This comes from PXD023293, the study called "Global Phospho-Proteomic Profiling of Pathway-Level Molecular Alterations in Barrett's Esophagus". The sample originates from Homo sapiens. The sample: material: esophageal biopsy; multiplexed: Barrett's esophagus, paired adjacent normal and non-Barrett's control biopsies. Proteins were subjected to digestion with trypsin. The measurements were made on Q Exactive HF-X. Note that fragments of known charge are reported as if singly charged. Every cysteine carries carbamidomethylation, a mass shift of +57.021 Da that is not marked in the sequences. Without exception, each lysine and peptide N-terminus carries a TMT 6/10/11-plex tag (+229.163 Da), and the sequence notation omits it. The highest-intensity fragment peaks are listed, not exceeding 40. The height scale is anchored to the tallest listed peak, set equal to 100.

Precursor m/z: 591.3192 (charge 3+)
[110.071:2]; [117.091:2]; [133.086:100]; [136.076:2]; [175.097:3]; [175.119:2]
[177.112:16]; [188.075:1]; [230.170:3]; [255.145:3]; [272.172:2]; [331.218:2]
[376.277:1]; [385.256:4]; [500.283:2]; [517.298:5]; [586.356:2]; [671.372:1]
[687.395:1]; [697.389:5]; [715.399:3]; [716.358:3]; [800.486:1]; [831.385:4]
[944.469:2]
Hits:
* TWPTIIDTDDLPR (high, 99%)
Mods: only the fixed ones | Monoisotopic mass: 1770.9355 Da | Matched intensity: 24% | Backbone bonds with an ion: 10 of 12 | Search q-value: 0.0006 | Protein's organism: Homo sapiens | Measured neutral mass: 1770.936 Da
Marked peaks: 175.119 = y(1) | 230.170 = tag ion | 255.145 = y(2)-NH3 | 272.172 = y(2) | 331.218 = b(1) | 385.256 = y(3) | 500.283 = y(4) | 517.298 = b(2) | 586.356 = a(3) | 697.389 = b(4)-H2O | 715.399 = b(4) | 716.358 = y(6) | 831.385 = y(7) | 944.469 = y(8)